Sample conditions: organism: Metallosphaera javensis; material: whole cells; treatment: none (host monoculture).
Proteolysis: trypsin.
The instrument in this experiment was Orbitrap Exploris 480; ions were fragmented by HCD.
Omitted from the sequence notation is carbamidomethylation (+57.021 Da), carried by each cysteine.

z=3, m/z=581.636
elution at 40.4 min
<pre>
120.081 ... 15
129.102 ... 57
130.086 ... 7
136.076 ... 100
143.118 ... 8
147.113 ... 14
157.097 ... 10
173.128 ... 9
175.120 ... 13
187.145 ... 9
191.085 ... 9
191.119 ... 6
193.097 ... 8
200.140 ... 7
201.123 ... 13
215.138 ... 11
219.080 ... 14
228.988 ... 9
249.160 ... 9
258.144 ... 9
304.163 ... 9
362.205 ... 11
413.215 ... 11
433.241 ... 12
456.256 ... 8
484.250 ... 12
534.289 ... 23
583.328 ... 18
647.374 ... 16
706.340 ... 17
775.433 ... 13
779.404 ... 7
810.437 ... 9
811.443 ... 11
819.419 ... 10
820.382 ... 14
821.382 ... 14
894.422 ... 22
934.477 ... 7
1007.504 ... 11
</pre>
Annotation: y1-18 129.102 | y1-17 130.086 | imm Y 136.076 | y1 147.113 | b2 200.140 | y2-17 258.144 | y3 362.205 | y4 433.241 | y5 534.289 | y6 647.374 | y7 810.437 | b7 820.382 | b7+i 821.382
Best match: AKDYQVDIYLTASQK - very high
Modifications: none
Calculated monoisotopic mass: 1741.8887 Da
Residues whose order the peaks leave open: A1-K2, D3-D7, S13-Q14